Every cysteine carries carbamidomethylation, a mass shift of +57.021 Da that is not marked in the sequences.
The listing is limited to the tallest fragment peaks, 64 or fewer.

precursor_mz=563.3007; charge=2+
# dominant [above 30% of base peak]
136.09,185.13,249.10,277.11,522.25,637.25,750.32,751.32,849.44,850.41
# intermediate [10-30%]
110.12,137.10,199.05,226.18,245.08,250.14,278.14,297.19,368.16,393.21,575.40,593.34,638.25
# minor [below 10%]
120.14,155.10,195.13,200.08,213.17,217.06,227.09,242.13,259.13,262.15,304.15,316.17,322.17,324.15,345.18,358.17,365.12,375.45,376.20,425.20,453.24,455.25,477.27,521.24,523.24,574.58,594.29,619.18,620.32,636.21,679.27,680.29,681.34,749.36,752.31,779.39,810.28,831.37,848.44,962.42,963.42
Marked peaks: 185.13 y1 +R(+10.01), 322.17 y2 +H, 393.21 y3 +A, 522.25 y4 +E, 637.25 y5 +D, 750.32 y6 +I, 849.44 y7 +V, 425.20 y7^2, 962.42 y8 +L, 277.11 b2 +YL, 304.15 y2-H2O, 619.18 y5-H2O, 831.37 y7-H2O, 259.13 b2-H2O, 358.17 b3-H2O, 249.10 a2, 110.12 immonium H, 523.24 y4+i, 638.25 y5+i, 751.32 y6+i, 850.41 y7+i, 963.42 y8+i
Suggested sequence: YLVIDEAHR(+10.01)
Conf.: 0.99
Monoisotopic mass: 1124.5854 Da; Matched intensity: 60%; Cleavages seen: 8 of 8; Order not fixed by the main ion series: none

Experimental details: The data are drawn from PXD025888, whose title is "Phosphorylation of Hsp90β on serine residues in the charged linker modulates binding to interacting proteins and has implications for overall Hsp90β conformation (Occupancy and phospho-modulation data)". The sample was sourced from Homo sapiens. Spectrometer: Orbitrap Fusion. Fragment m/z values are accurate only to about 0.5.